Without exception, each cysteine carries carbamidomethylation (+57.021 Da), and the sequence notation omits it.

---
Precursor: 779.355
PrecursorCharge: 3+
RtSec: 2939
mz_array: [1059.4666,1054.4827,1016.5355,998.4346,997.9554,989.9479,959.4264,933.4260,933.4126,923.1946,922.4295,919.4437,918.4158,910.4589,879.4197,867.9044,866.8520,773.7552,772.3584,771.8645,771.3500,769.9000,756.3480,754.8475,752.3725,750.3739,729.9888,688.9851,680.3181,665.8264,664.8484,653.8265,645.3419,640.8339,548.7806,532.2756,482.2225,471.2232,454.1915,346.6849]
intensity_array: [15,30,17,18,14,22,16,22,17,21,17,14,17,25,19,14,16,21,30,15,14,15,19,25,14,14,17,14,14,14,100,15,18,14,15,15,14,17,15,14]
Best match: NNLEDELDDELMADKSEDIK 60% / other 40%
Annotation: b4-NH3+ 454.1915; b4+ 471.2232; y13++ 754.8475; y16++ 933.4260; y17++ 997.9554; y18++ 1054.4827

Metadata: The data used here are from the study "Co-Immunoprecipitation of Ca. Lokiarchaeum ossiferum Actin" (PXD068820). The sample was sourced from Candidatus Lokiarchaeum ossiferum. The sample: material: formaldehyde-crosslinked cell lysate; treatment: anti-Lokiactin antibody pull-down; extract: immunoprecipitation, on-bead digest. Peptides were produced with trypsin as the protease. Instrument | timsTOF HT.